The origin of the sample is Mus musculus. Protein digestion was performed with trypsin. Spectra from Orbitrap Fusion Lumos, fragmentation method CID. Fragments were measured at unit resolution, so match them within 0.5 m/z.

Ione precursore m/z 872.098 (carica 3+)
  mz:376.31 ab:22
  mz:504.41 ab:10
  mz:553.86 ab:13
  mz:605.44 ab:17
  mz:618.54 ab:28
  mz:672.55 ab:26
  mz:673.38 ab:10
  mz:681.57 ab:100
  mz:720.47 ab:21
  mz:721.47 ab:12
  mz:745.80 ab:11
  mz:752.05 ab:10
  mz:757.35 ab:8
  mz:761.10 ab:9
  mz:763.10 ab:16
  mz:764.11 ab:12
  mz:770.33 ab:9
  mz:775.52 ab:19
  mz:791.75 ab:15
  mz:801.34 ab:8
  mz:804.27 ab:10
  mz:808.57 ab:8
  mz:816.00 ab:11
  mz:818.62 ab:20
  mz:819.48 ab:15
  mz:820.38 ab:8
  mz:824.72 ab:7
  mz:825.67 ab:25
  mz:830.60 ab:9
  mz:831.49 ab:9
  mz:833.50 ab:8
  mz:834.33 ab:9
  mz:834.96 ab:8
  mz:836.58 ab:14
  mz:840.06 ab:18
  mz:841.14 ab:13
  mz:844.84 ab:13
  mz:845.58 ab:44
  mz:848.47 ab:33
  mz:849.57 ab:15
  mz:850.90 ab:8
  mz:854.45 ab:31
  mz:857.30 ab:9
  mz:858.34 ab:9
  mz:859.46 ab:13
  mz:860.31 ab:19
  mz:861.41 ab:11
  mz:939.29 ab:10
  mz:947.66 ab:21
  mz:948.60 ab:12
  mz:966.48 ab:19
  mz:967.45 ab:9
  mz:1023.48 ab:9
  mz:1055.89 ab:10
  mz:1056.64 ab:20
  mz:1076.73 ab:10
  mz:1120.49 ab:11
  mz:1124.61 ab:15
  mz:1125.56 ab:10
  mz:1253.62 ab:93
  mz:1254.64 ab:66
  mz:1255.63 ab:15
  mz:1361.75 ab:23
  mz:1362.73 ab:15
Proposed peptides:
  [+229.1629]-ETETEFGTEPSTEVQDTQK[+229.1629] (confidence 0.99)
Formula: C105[13C]8H178N24[15N]2O44; Theoretical neutral mass: 2613.2699 Da; Explained intensity: 54%; Precursor neutral mass: 2613.272 Da
Interpreted peaks:
  376.31 y1
  504.41 y2
  605.44 y3
  618.54 b9-H2O^2
  681.57 y10^2
  720.47 y4
  721.47 y4 13C
  745.80 y11^2
  761.10 b12-H2O^2
  801.34 b5-H2O
  824.72 y13^2
  831.49 y5-NH3
  834.33 b13^2
  848.47 y5
  849.57 y5 13C
  947.66 y6
  948.60 y6 13C
  966.48 b6
  967.45 b6 13C
  1023.48 b7
  1076.73 y7
  1124.61 b8
  1125.56 b8 13C
  1253.62 b9
  1254.64 b9 13C
  1361.75 y10
  1362.73 y10 13C